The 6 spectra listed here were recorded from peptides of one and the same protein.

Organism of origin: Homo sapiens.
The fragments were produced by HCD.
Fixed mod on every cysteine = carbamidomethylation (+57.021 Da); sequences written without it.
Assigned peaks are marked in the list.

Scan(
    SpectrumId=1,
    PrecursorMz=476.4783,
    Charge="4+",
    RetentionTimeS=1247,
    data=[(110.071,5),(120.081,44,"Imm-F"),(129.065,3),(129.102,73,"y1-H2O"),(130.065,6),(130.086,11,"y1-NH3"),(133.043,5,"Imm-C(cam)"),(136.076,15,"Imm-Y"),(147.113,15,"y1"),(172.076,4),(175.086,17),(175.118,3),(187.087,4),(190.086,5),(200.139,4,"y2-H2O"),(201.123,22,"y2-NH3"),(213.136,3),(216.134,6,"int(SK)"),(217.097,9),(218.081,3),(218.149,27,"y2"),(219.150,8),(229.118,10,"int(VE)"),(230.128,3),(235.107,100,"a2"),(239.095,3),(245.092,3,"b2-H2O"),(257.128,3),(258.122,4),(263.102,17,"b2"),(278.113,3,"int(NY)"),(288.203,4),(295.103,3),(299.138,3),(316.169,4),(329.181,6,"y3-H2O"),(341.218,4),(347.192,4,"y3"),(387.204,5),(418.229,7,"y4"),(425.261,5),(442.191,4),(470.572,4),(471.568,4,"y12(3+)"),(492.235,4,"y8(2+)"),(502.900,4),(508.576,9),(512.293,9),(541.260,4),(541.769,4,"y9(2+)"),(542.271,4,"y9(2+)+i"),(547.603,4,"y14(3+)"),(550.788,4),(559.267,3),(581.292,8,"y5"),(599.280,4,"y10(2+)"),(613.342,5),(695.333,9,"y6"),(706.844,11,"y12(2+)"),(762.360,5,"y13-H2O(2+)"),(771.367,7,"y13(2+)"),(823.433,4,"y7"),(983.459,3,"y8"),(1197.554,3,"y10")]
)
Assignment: DFVESKDVCKNYAEAK
Estimated probability: 0.99
Lower-ranked matches: none

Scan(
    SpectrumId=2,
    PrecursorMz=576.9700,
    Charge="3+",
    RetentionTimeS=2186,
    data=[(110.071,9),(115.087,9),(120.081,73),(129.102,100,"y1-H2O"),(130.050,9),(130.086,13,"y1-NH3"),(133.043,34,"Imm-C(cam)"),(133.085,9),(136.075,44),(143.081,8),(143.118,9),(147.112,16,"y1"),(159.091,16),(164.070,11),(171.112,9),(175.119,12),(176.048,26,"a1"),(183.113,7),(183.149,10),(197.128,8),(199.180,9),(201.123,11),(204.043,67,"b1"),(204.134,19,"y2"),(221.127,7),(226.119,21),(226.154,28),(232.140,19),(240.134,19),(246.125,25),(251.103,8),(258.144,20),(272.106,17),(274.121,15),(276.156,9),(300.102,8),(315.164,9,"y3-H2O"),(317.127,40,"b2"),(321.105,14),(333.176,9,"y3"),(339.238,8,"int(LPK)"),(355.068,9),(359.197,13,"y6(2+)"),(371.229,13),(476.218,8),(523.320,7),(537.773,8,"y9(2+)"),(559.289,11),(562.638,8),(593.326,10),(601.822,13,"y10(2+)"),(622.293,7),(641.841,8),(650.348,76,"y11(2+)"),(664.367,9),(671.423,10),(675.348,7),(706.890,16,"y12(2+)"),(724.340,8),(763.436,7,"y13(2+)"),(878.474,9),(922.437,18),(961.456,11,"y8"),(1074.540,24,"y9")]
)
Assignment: (carb)-CLLPKLDELRDEGK
Estimated probability: 0.99
Lower-ranked matches: none

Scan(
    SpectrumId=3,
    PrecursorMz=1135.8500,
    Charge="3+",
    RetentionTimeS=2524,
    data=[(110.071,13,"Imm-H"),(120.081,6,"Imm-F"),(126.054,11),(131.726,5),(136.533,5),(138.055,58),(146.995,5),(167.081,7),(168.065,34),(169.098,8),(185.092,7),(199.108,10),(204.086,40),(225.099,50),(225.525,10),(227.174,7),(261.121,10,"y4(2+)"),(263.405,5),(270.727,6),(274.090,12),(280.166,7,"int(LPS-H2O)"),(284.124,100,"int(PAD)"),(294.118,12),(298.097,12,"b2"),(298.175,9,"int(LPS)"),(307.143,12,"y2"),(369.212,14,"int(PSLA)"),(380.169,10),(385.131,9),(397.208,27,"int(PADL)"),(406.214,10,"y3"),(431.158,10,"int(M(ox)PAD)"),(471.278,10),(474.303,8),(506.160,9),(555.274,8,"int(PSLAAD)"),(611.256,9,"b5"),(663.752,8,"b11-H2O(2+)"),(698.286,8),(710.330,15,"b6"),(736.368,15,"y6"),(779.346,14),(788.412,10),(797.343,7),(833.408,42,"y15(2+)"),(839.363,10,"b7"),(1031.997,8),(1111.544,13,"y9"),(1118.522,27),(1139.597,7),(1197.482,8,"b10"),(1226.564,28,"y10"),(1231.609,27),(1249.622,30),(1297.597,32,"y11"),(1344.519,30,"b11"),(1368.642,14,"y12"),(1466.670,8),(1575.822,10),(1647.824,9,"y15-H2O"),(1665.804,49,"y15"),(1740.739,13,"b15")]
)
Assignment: HCIAEVENDEM(ox)PADLPSLAADFVESKDVCK
Estimated probability: 0.99
Lower-ranked matches: none

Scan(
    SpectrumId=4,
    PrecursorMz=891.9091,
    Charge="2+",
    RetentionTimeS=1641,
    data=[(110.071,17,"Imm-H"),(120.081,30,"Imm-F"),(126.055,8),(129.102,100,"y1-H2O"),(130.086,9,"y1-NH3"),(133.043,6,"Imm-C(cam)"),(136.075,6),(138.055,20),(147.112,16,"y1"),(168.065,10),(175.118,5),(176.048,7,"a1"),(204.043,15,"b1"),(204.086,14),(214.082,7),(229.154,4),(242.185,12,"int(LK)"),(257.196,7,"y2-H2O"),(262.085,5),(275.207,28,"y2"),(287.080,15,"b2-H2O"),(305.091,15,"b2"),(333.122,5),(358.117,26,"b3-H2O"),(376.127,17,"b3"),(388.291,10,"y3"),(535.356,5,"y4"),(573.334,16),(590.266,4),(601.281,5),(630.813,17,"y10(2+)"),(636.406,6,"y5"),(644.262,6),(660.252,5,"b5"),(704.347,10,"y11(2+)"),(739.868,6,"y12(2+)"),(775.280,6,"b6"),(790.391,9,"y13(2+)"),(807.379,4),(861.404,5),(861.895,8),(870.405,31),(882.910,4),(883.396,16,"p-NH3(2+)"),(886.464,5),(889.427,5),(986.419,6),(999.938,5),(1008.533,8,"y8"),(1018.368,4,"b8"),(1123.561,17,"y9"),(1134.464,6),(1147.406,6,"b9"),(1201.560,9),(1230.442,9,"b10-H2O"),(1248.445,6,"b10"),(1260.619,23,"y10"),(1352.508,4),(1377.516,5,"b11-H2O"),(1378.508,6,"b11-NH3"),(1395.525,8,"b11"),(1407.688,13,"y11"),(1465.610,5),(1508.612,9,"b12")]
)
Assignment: (carb)-CTAFHDNEETFLKK
Estimated probability: 0.99
Lower-ranked matches: none

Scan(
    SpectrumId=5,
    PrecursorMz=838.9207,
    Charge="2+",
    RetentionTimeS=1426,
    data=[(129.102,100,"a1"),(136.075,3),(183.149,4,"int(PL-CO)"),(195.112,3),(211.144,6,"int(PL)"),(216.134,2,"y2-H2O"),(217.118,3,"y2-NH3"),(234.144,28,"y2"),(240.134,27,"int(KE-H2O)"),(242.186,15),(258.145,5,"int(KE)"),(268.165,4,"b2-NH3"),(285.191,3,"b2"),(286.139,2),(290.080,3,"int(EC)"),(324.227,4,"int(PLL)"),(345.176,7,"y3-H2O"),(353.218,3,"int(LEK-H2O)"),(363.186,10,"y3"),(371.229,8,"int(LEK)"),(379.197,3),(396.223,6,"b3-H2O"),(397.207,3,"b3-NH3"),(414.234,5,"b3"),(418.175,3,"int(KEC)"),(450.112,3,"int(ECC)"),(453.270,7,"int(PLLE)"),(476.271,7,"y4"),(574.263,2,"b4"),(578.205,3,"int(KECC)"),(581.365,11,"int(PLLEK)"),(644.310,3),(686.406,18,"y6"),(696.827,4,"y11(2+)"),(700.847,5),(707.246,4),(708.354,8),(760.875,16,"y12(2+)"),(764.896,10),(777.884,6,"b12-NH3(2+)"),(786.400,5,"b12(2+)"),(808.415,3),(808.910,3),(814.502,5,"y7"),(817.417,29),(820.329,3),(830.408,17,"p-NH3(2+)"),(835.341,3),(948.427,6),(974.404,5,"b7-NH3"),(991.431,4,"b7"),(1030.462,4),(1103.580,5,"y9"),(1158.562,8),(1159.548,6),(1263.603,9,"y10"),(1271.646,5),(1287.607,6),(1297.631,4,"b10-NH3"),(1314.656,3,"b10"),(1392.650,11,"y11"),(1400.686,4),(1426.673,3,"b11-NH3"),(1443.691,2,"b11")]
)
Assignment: (carb)-LKECCEKPLLEKS
Estimated probability: 0.99
Lower-ranked matches: none

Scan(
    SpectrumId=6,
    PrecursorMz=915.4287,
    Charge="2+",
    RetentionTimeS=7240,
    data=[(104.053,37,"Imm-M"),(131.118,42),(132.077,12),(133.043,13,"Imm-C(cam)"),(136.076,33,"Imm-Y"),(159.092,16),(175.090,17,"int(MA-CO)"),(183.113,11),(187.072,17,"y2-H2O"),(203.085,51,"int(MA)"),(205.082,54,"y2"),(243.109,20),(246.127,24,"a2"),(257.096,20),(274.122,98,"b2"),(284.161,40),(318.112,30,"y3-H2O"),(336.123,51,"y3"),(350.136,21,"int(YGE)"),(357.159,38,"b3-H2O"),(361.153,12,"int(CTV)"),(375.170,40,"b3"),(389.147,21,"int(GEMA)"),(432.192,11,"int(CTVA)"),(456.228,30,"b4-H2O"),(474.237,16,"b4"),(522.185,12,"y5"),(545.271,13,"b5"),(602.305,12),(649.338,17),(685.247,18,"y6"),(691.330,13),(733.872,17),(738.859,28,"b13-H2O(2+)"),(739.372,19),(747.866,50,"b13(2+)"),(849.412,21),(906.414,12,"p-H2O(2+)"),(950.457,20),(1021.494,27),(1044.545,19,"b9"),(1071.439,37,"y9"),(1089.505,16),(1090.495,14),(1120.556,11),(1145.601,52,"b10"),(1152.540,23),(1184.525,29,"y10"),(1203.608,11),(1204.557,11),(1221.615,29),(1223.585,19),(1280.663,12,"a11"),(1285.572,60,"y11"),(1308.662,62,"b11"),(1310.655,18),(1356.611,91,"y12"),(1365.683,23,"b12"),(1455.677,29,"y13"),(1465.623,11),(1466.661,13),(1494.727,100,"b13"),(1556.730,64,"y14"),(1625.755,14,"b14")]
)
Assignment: LCTVATLRETYGEMAD
Estimated probability: 0.99
Lower-ranked matches: none

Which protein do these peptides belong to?
Albumin (ALB, P02768).

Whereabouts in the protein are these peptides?
LCTVATLRETYGEMAD (98-113), CTAFHDNEETFLKK (148-161), CLLPKLDELRDEGK (201-214), LKECCEKPLLEKS (299-311), HCIAEVENDEMPADLPSLAADFVESKDVCK (312-341), DFVESKDVCKNYAEAK (332-347).

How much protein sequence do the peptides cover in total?
That is 93 of 609 residues, so 15%.